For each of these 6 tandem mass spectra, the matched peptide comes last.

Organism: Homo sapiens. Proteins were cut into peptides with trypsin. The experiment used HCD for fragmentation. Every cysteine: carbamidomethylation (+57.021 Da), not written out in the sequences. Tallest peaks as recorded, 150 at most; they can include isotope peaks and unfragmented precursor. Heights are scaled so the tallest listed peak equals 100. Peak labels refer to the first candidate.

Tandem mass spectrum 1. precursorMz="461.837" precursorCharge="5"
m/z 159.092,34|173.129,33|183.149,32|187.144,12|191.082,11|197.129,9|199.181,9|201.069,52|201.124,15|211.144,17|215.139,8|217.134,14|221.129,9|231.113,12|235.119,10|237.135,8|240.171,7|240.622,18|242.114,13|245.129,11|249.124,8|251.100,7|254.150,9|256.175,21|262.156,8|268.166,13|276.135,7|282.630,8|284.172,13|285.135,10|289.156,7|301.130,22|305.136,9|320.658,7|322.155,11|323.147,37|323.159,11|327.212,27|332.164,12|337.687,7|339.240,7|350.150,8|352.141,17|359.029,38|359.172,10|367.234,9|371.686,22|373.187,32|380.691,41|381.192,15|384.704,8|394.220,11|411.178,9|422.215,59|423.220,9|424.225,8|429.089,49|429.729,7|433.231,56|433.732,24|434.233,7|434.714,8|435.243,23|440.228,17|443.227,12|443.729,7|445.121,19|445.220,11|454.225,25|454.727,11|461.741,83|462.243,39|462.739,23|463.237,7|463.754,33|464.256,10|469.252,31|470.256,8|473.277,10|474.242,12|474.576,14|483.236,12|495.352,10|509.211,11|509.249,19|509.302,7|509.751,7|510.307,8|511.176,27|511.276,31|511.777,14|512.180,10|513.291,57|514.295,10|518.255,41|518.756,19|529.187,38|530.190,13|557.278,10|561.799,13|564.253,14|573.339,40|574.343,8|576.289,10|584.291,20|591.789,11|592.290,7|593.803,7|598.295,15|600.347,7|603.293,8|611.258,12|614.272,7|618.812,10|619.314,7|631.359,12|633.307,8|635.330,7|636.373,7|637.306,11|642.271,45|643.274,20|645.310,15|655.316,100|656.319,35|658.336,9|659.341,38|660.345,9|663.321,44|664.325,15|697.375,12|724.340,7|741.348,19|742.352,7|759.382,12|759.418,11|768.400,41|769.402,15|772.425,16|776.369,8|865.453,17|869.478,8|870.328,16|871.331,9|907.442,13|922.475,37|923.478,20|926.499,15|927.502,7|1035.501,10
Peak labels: 284.17 y2 +HK | 469.25 y5 +GGA | 598.30 y6 +E | 655.32 y7 +G | 768.40 y8 +L | 384.70 y8++ | 865.45 y9 +P | 433.23 y9++ | 289.16 y9+++ | 922.48 y10 +G | 511.28 y11++ +V | 561.80 y12++ +T | 635.33 y13++ +F | 323.15 b3 +GQH | 422.22 b4 +V | 576.29 b6 +PG | 663.32 b7 +S | 332.16 b7++ | 380.69 b8++ +P | 907.44 b9 +F | 454.23 b9++ | 1035.50 b10 +Q | 518.26 b10++ | 591.79 b11++ +F | 394.22 y4-H2O | 637.31 y7-H2O | 305.14 b3-H2O | 645.31 b7-H2O | 371.69 b8-H2O++ | 445.22 b9-H2O++ | 509.25 b10-H2O++ | 633.31 b12-H2O++ | 242.11 internal-PGS | 254.15 internal-VPG | 268.17 internal-GPL | 367.23 internal-VGPL | 373.19 internal-PFQ | 462.24 internal-QHVP | 381.19 b8++ isotope | 423.22 b4 isotope | 433.73 y9++ isotope | 434.23 y9++ 2nd isotope | 454.73 b9++ isotope | 470.26 y5 isotope | 509.75 b10-H2O++ isotope | 511.78 y11++ isotope | 518.76 b10++ isotope | 592.29 b11++ isotope | 656.32 y7 isotope | 664.33 b7 isotope | 769.40 y8 isotope | 923.48 y10 isotope
Proposed peptides:
* GQHVPGSPFQFTVGPLGEGGAHK via the M+1 peak, probability 90%
Molecular formula: C104H154N30O30 | Stretches of unproven order: G1-H3, P5-G6, G19-A21, H22-K23

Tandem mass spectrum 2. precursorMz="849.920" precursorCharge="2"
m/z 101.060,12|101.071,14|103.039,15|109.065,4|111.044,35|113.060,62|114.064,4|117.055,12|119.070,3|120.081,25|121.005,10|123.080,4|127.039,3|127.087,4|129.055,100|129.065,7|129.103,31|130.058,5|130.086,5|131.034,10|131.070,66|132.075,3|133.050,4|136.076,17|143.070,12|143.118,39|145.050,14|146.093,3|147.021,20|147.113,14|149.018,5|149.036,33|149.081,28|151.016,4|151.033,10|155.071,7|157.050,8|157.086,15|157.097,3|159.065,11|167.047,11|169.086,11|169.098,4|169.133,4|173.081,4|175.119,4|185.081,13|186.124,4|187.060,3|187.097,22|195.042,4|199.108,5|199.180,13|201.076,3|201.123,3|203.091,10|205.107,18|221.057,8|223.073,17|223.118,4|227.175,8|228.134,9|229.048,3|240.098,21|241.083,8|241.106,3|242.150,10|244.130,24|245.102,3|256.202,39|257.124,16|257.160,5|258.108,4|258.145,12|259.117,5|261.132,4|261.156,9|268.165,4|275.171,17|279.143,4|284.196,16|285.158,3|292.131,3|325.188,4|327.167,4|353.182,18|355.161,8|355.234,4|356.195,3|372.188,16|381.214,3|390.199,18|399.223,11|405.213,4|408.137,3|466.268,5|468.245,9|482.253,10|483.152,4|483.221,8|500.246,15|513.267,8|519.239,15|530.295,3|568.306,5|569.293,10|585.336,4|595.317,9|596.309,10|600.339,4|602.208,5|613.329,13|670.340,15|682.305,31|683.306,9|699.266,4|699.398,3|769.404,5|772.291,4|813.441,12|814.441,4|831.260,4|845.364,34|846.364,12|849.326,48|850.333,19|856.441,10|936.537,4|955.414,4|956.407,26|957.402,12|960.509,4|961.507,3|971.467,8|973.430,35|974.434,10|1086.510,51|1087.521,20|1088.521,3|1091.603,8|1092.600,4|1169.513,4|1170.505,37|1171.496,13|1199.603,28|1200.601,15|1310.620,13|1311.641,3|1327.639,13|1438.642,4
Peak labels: 147.11 y1 +K | 275.17 y2 +Q | 390.20 y3 +D | 519.24 y4 +Q[+0.9840] | 682.31 y5 +Y | 845.36 y6 +Y | 973.43 y7 +Q | 1086.51 y8 +I | 1199.60 y9 +L | 1327.64 y10 +Q | 244.13 b3 +SGV | 372.19 b4 +Q | 500.25 b5 +Q | 613.33 b6 +L | 129.10 y1-H2O | 130.09 y1-NH3 | 257.16 y2-H2O | 258.15 y2-NH3 | 955.41 y7-H2O | 956.41 y7-NH3 | 1310.62 y10-NH3 | 355.16 b4-NH3 | 483.22 b5-NH3 | 595.32 b6-H2O | 596.31 b6-NH3 | 585.34 a6 | 285.16 internal-GVQ | 355.23 internal-QLI | 356.20 internal-VQQ | 405.21 internal-IQY | 408.14 internal-YQ[+0.9840]D | 101.07 immonium Q | 136.08 immonium Y | 683.31 y5 isotope | 846.36 y6 isotope | 957.40 y7-NH3 isotope | 974.43 y7 isotope | 1087.52 y8 isotope | 1088.52 y8 2nd isotope | 1200.60 y9 isotope
Proposed peptides:
* SGVQQLIQYYQ[+0.9840]DQK, probability 99%
Molecular formula: C75H115N19O26 | Protein: Apolipoprotein F (APOF, Q13790) | Stretches of unproven order: S1-V3

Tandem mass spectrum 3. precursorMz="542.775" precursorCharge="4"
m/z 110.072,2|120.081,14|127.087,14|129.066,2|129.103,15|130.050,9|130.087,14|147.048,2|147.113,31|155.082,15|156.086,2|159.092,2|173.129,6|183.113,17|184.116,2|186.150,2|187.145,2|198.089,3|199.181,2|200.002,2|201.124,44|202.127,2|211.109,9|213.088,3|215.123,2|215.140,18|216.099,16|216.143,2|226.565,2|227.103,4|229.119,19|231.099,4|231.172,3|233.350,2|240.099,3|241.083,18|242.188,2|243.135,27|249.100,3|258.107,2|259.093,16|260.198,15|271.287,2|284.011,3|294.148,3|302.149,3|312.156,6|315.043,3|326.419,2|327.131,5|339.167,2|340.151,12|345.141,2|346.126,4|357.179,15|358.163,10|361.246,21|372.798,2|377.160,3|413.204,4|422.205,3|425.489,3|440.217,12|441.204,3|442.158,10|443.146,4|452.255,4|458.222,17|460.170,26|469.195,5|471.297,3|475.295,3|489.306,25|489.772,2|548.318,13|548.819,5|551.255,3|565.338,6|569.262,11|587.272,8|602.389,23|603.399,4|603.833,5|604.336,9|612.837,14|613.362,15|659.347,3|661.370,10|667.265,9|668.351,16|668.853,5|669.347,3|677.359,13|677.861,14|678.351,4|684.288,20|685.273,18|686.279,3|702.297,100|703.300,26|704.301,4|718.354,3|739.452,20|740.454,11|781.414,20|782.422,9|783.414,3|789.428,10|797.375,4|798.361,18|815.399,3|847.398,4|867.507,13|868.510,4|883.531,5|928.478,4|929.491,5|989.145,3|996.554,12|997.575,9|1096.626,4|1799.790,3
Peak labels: 147.11 y1 +K | 260.20 y2 +I | 361.25 y3 +T | 489.31 y4 +Q | 602.39 y5 +I | 739.45 y6 +H | 867.51 y7 +Q | 996.55 y8 +E | 548.32 y9++ +V | 612.84 y10++ +E | 677.36 y11++ +E | 243.14 b2 +LE | 357.18 b3 +N | 458.22 b4 +T | 587.27 b5 +E | 702.30 b6 +D | 129.10 y1-H2O | 130.09 y1-NH3 | 242.19 y2-H2O | 471.30 y4-H2O | 489.77 y8-H2O++ | 603.83 y10-H2O++ | 668.35 y11-H2O++ | 339.17 b3-H2O | 340.15 b3-NH3 | 440.22 b4-H2O | 441.20 b4-NH3 | 569.26 b5-H2O | 684.29 b6-H2O | 685.27 b6-NH3 | 797.38 b7-H2O | 798.36 b7-NH3 | 215.14 a2 | 198.09 internal-NT-H2O | 201.12 internal-DI-CO | 213.09 internal-TE-H2O | 216.10 internal-NT | 229.12 internal-DI | 231.10 internal-TE | 240.10 internal-EQ-H2O | 241.08 internal-EE-H2O | 258.11 internal-EQ | 259.09 internal-EE | 327.13 internal-ENT-H2O | 345.14 internal-ENT | 346.13 internal-TED | 358.16 internal-EDI | 460.17 internal-NTED | 110.07 immonium H | 202.13 internal-DI-CO isotope | 216.14 a2 isotope | 548.82 y9++ isotope | 668.85 y11-H2O++ isotope | 677.86 y11++ isotope | 686.28 b6-NH3 isotope | 703.30 b6 isotope | 704.30 b6 2nd isotope | 740.45 y6 isotope | 868.51 y7 isotope
Proposed peptides:
* LENTEDIEEVEQHIQTIK, probability 99%
Molecular formula: C92H150N24O36 | Protein: Lysosomal cobalamin transport escort protein LMBD1 (LMBRD1, Q9NUN5) | Stretches of unproven order: L1-E2

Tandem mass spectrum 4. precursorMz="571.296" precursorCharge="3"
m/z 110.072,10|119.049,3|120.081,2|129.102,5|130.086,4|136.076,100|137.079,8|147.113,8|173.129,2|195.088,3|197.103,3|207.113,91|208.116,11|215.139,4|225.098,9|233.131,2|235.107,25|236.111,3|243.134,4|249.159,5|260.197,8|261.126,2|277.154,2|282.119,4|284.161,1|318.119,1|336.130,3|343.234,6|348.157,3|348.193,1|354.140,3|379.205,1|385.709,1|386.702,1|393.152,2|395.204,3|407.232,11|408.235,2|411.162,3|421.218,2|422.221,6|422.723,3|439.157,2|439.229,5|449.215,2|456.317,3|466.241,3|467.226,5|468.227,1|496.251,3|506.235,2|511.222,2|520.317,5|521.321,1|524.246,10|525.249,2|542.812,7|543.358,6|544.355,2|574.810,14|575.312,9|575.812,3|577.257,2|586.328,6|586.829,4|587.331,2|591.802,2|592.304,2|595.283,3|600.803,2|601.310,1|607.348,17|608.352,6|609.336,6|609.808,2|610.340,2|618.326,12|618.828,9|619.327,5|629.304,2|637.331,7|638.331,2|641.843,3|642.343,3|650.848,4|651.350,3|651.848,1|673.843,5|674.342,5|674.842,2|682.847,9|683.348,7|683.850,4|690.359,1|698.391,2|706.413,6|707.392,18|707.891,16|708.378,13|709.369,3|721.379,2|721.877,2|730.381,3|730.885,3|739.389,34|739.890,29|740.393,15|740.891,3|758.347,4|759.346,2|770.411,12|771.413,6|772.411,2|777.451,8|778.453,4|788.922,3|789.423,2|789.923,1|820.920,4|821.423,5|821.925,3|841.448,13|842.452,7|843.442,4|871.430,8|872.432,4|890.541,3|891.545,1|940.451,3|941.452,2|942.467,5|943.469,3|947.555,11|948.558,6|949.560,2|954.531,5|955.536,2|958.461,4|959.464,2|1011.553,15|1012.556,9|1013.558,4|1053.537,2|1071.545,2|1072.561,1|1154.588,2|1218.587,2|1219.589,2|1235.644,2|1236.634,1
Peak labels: 147.11 y1 +K | 260.20 y2 +I | 407.23 y3 +M[+15.9949] | 520.32 y4 +I | 607.35 y5 +S | 770.41 y6 +Y | 385.71 y6++ | 841.45 y7 +A | 954.53 y8 +L | 1011.55 y9 +G | 574.81 y10++ +H | 1235.64 y11 +S | 618.33 y11++ | 682.85 y12++ +E | 739.39 y13++ +L | 820.92 y14++ +Y | 235.11 b2 +AY | 348.19 b3 +L | 758.35 b7 | 871.43 b8 +L | 942.47 b9 +A | 129.10 y1-H2O | 130.09 y1-NH3 | 343.23 y3-CH4SO | 456.32 y4-CH4SO | 706.41 y6-CH4SO | 777.45 y7-CH4SO | 947.56 y9-CH4SO | 542.81 y10-CH4SO++ | 586.33 y11-CH4SO++ | 609.81 y11-NH3++ | 650.85 y12-CH4SO++ | 673.84 y12-H2O++ | 707.39 y13-CH4SO++ | 730.38 y13-H2O++ | 788.92 y14-CH4SO++ | 207.11 a2 | 195.09 internal-HG | 197.10 internal-SH-CO | 215.14 internal-LE-CO | 225.10 internal-SH | 233.13 internal-IM[+15.9949]-CO | 243.13 internal-LE | 249.16 internal-YL-CO | 261.13 internal-IM[+15.9949] | 277.15 internal-YL | 282.12 internal-SHG | 336.13 internal-ESH-H2O | 348.16 internal-SIM[+15.9949] | 354.14 internal-ESH | 395.20 internal-SHGL | 411.16 internal-ESHG | 467.23 internal-LESH | 511.22 internal-YSIM[+15.9949] | 110.07 immonium H | 136.08 immonium Y | 137.08 immonium Y isotope | 208.12 a2 isotope | 236.11 b2 isotope | 408.24 y3 isotope | 468.23 internal-LESH isotope | 521.32 y4 isotope | 575.31 y10++ isotope | 575.81 y10++ 2nd isotope | 586.83 y11-CH4SO++ isotope | 587.33 y11-CH4SO++ 2nd isotope | 608.35 y5 isotope | 618.83 y11++ isotope | 619.33 y11++ 2nd isotope | 651.35 y12-CH4SO++ isotope | 651.85 y12-CH4SO++ 2nd isotope | 674.34 y12-H2O++ isotope | 674.84 y12-H2O++ 2nd isotope | 683.35 y12++ isotope | 683.85 y12++ 2nd isotope | 707.89 y13-CH4SO++ isotope | 730.89 y13-H2O++ isotope | 739.89 y13++ isotope | 740.39 y13++ 2nd isotope | 740.89 y13++ 3rd isotope | 759.35 b7 isotope | 771.41 y6 isotope | 772.41 y6 2nd isotope | 778.45 y7-CH4SO isotope | 789.42 y14-CH4SO++ isotope | 789.92 y14-CH4SO++ 2nd isotope | 821.42 y14++ isotope | 821.93 y14++ 2nd isotope | 842.45 y7 isotope | 872.43 b8 isotope | 943.47 b9 isotope | 948.56 y9-CH4SO isotope | 949.56 y9-CH4SO 2nd isotope | 955.54 y8 isotope | 1012.56 y9 isotope | 1013.56 y9 2nd isotope
Proposed peptides:
* AYLESHGLAYSIM[+15.9949]IK, probability 99%
Molecular formula: C78H122N18O23S | Protein: Carboxypeptidase A5 (CPA5, Q8WXQ8) | Stretches of unproven order: none

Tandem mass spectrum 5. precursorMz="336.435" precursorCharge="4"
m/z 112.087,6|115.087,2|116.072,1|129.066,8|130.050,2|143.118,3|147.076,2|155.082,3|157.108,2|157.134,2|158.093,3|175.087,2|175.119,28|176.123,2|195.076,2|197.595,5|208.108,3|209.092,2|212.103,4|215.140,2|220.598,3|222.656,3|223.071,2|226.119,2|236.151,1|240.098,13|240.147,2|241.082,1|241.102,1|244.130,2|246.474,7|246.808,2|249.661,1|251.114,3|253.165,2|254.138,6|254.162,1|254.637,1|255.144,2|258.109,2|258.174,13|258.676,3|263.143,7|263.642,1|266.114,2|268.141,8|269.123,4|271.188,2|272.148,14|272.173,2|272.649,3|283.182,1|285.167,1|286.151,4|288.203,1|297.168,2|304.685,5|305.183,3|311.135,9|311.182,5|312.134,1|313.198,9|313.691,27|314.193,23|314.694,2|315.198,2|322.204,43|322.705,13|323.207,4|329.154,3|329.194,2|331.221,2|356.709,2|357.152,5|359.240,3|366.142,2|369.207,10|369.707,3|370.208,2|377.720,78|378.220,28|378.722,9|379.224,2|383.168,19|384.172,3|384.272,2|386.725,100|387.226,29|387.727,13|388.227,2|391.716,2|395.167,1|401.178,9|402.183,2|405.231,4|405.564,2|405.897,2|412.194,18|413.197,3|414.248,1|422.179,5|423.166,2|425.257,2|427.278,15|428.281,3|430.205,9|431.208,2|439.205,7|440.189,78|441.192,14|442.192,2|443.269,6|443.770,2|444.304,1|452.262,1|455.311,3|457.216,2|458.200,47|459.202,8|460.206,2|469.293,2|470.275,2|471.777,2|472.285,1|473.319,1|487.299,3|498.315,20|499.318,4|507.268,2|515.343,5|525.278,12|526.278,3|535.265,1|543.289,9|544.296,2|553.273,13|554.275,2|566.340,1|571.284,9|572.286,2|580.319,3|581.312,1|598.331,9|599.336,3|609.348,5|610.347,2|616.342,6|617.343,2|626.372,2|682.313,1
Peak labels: 175.12 y1 +R | 331.22 y2 +R | 444.30 y3 +L | 222.66 y3++ | 515.34 y4 +A | 258.17 y4++ | 322.20 y5++ +Q | 215.14 y5+++ | 386.73 y6++ +E | 443.27 y7++ +L | 471.78 y8++ +G | 405.23 y10+++ +RD | 286.15 b2 +ER | 401.18 b3 +D | 458.20 b4 +G | 571.28 b5 +L | 157.11 y1-H2O | 158.09 y1-NH3 | 427.28 y3-NH3 | 498.32 y4-NH3 | 249.66 y4-NH3++ | 626.37 y5-NH3 | 313.69 y5-NH3++ | 377.72 y6-H2O++ | 268.14 b2-H2O | 269.12 b2-NH3 | 383.17 b3-H2O | 440.19 b4-H2O | 220.60 b4-H2O++ | 553.27 b5-H2O | 682.31 b6-H2O | 430.21 a4 | 543.29 a5 | 240.10 internal-EQ-H2O | 258.11 internal-EQ | 112.09 immonium R-NH3 | 176.12 y1 isotope | 241.10 internal-EQ-H2O isotope | 258.68 y4++ isotope | 314.19 y5-NH3++ isotope | 314.69 y5-NH3++ 2nd isotope | 315.20 y5-NH3++ 3rd isotope | 322.71 y5++ isotope | 323.21 y5++ 2nd isotope | 378.22 y6-H2O++ isotope | 378.72 y6-H2O++ 2nd isotope | 379.22 y6-H2O++ 3rd isotope | 384.17 b3-H2O isotope | 387.23 y6++ isotope | 387.73 y6++ 2nd isotope | 388.23 y6++ 3rd isotope | 402.18 b3 isotope | 405.56 y10+++ isotope | 405.90 y10+++ 2nd isotope | 428.28 y3-NH3 isotope | 431.21 a4 isotope | 441.19 b4-H2O isotope | 442.19 b4-H2O 2nd isotope | 443.77 y7++ isotope | 459.20 b4 isotope | 460.21 b4 2nd isotope | 499.32 y4-NH3 isotope | 544.30 a5 isotope | 554.28 b5-H2O isotope | 572.29 b5 isotope
Proposed peptides:
* ERDGLEQALRR, probability 99%
Molecular formula: C54H95N21O19 | Protein: EF-hand calcium-binding domain-containing protein 4A (CRACR2B, Q8N4Y2) | Stretches of unproven order: none

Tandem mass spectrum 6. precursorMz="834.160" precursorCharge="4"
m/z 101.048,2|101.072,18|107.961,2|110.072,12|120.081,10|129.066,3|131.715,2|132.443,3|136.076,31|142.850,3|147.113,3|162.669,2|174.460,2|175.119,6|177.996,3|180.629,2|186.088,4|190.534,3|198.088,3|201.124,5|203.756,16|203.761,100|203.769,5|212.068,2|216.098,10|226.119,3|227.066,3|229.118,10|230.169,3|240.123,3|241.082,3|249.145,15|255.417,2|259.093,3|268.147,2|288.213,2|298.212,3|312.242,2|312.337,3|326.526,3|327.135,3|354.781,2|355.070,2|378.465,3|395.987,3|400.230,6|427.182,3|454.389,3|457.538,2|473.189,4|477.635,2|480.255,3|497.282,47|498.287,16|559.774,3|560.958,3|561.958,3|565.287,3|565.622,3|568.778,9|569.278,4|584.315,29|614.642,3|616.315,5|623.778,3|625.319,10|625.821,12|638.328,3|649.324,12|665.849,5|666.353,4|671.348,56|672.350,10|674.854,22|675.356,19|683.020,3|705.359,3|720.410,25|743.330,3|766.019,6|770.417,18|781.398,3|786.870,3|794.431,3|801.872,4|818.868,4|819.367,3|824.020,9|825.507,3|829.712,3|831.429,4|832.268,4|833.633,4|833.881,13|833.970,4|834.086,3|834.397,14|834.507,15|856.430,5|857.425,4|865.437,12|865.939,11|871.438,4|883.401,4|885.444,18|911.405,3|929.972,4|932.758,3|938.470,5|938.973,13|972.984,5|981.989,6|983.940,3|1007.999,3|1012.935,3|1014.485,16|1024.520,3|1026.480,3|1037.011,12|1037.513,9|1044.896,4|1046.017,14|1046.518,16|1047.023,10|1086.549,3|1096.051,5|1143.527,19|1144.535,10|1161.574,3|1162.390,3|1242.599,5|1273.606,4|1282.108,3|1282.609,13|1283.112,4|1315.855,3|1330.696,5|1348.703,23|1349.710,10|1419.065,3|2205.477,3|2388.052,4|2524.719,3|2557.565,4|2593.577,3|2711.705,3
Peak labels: 175.12 y1 +R | 400.23 y3 +PQ | 497.28 y4 +P | 249.15 y4++ | 584.32 y5 +S | 671.35 y6 +S | 770.42 y7 +V | 885.44 y8 +D | 1014.49 y9 +E | 1143.53 y10 +E | 1242.60 y11 +V | 638.33 b6 | 568.78 b10++ | 625.32 b11++ +L | 1348.70 b12 +V | 674.85 b12++ | 938.47 b17++ | 981.99 b18++ +S | 1046.02 b19++ +Q | 1282.11 b23++ | 480.26 y4-NH3 | 559.77 b10-H2O++ | 616.32 b11-H2O++ | 1330.70 b12-H2O | 665.85 b12-H2O++ | 865.44 b16-H2O++ | 972.98 b18-H2O++ | 1037.01 b19-H2O++ | 1086.55 b20-H2O++ | 1273.61 b23-NH3++ | 198.09 internal-NT-H2O | 201.12 internal-VE-CO | 216.10 internal-NT | 226.12 internal-PQ | 229.12 internal-VE | 241.08 internal-EE-H2O | 259.09 internal-EE | 473.19 internal-VEED | 101.07 immonium Q | 110.07 immonium H | 136.08 immonium Y | 498.29 y4 isotope | 569.28 b10++ isotope | 625.82 b11++ isotope | 666.35 b12-H2O++ isotope | 672.35 y6 isotope | 675.36 b12++ isotope | 865.94 b16-H2O++ isotope | 938.97 b17++ isotope | 1037.51 b19-H2O++ isotope | 1046.52 b19++ isotope | 1047.02 b19++ 2nd isotope | 1144.54 y10 isotope | 1282.61 b23++ isotope | 1283.11 b23++ 2nd isotope | 1349.71 b12 isotope
Proposed peptides:
* EPGRPTPTYHLVPNTSQSQVEEDVSSPPQR via the M+1 peak, probability 90%
Molecular formula: C142H222N42O51 | Protein: Y+L amino acid transporter 2 (SLC7A6, Q92536) | Stretches of unproven order: E1-T6, P7-H10, P13-Q17, P28-Q29